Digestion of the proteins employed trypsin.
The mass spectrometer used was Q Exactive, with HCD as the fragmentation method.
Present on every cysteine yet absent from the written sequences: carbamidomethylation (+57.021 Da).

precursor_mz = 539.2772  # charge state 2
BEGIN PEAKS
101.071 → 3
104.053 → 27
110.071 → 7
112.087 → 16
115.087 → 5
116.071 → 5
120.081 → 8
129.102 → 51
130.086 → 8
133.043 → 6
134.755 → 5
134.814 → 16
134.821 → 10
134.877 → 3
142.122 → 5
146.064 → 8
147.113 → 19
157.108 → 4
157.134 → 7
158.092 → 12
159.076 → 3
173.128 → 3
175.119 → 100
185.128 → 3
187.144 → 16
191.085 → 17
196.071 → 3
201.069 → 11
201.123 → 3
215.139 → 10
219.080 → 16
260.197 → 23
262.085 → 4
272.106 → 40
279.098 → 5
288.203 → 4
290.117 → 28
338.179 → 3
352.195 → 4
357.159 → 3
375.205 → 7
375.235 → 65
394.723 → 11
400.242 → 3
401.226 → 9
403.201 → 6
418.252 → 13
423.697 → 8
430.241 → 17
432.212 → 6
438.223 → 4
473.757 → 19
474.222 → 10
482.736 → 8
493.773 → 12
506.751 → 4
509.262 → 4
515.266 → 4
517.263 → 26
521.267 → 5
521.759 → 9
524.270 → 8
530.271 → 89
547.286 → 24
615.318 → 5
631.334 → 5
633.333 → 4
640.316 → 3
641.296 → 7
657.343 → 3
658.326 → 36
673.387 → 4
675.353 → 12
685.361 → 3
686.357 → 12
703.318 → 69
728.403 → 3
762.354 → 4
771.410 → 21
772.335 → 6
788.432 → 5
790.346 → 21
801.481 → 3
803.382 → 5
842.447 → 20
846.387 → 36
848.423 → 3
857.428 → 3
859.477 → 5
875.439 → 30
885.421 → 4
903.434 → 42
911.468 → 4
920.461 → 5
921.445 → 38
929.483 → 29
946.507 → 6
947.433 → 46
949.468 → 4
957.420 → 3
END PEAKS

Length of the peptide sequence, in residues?
Peptide length = 9 residues.

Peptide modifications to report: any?
No, there is none to report.

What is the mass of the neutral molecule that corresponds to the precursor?
A neutral mass of 1076.540 Da follows from (m/z − 1.00728) × 2.

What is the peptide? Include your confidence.
MSALQESRR
Certainty: firm, 99%

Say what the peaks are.
imm. Q 101.07, imm. M 104.05, imm. R-NH3 112.09, y1-H2O 157.11, AL-CO internal 157.13, y1-NH3 158.09, SA internal 159.08, y1 175.12, AL internal 185.13, a2 191.09, b2-H2O 201.07, b2 219.08, b3-H2O 272.11, b3 290.12, y5^2 338.18, a4 375.21, y6^2 394.72, y3-H2O 400.24, y3-NH3 401.23, b4 403.20, y3 418.25, y7^2 430.24, y8^2 473.76, precursor-H2O^2 530.27, y5-H2O 657.34, y5-NH3 658.33, y5 675.35, y6-NH3 771.41, y6 788.43, y7-NH3 842.45, y7 859.48, a8 875.44, b8-H2O 885.42, b8 903.43, y8-NH3 929.48, y8 946.51